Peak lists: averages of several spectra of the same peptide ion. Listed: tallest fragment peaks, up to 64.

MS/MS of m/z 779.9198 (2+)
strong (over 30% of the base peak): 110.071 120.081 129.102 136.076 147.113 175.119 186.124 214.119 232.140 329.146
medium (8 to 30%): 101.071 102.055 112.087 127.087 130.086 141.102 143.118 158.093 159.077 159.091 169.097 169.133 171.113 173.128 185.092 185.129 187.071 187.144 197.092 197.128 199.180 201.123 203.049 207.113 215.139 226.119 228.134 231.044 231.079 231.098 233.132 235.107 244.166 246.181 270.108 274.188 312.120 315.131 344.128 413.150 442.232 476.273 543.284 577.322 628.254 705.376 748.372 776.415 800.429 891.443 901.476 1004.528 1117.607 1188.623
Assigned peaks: 101.071 is Imm-Q, 102.055 is Imm-E, 129.102 is y1-18, 130.086 is y1-17, 147.113 is y1, 186.124 is a2, 197.092 is b2-17, 214.119 is b2, 246.181 is y2, 312.120 is b3-17, 315.131 is internal N[Deamidated]AQ, 329.146 is b3, 442.232 is b4, 476.273 is y4, 577.322 is y5, 705.376 is y6, 776.415 is y7, 891.443 is y8, 1004.528 is y9, 1117.607 is y10
Assignment: NVDIILN[Deamidated]AQTTEVK
Certainty: 99%
Elemental formula: C67H115N17O25; Matched intensity: 44%; Cleavages seen: 11 of 13; Source protein: Alkyl hydroperoxide reductase subunit F (ahpF, P35340); Residues: 405-418; Organism: Escherichia coli; Order taken from the database: N1-V2, T11-E12

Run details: Sampled organism(s): Escherichia coli. Dissociation method: HCD.